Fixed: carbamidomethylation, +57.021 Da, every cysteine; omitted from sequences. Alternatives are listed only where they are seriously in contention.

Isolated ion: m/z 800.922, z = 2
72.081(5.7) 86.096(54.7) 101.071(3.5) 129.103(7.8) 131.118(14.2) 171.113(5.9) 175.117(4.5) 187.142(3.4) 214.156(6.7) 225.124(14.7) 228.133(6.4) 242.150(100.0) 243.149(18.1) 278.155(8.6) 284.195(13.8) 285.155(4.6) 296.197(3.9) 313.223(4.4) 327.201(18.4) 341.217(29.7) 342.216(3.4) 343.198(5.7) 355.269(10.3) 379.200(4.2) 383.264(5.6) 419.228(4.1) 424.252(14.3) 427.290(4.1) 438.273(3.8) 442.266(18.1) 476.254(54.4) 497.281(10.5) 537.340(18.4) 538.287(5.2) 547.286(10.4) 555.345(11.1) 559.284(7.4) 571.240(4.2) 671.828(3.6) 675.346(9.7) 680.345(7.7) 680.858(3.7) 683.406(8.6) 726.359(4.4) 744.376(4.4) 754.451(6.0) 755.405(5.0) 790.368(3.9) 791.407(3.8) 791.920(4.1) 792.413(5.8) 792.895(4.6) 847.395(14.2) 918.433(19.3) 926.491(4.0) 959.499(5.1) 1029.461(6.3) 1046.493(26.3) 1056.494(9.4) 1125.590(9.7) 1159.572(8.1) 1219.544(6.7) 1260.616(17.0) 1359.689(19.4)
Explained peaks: imm. V = 72.081, imm. L/I = 86.096, imm. Q = 101.071, a2 = 214.156, b2-NH3 = 225.124, internal-QV = 228.133, b2 = 242.150, y2 = 278.155, a3 = 313.223, internal-PTK = 327.201, b3 = 341.217, internal-TIQ = 343.198, y3 = 379.200, b4-H2O = 424.252, b4 = 442.266, y4 = 476.254, b5-H2O = 537.340, y5 = 547.286, b5 = 555.345, y13-NH3^2 = 671.828, y6 = 675.346, y13^2 = 680.345, b6 = 683.406, y14^2 = 744.376, b7 = 754.451, y7 = 790.368, precursor-H2O^2 = 791.920, precursor-NH3^2 = 792.413, y8 = 847.395, y9 = 918.433, b9 = 926.491, y10-NH3 = 1029.461, y10 = 1046.493, b11 = 1125.590, y11 = 1159.572, y12 = 1260.616, y13 = 1359.689
Possible peptides:
- IQVTIQAGDQAPTKM [very high, 99%]
Calculated mass: 1599.8290 Da
Share of listed intensity explained: 76%
Precursor neutral mass: 1599.829 Da
Specificity: one end was not made by the enzyme

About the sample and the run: The protease here was trypsin. Frag. method: CID.